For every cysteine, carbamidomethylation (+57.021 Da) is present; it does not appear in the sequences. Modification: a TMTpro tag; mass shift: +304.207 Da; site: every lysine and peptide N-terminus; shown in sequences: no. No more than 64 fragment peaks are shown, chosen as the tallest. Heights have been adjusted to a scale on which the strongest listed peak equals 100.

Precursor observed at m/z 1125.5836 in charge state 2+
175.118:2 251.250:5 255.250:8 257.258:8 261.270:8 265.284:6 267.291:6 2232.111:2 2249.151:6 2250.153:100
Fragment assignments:
- y1 +R, 175.118
- parent, 2250.153
Call: LLQNCSDDSLNVALPMR (tentative)

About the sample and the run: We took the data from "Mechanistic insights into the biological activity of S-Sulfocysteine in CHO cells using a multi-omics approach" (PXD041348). organism=Cricetulus griseus. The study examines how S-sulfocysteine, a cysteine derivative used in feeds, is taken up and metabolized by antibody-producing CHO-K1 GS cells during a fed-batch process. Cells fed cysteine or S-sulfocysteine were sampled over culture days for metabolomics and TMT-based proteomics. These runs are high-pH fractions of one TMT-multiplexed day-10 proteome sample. Sample conditions: run type: fraction series; strain: CHO-K1 GS; material: cells; extract: tryptic peptides, high pH reversed-phase fraction; fraction: fraction 3. Digestion enzyme: trypsin. The measurements were made on timsTOF Pro.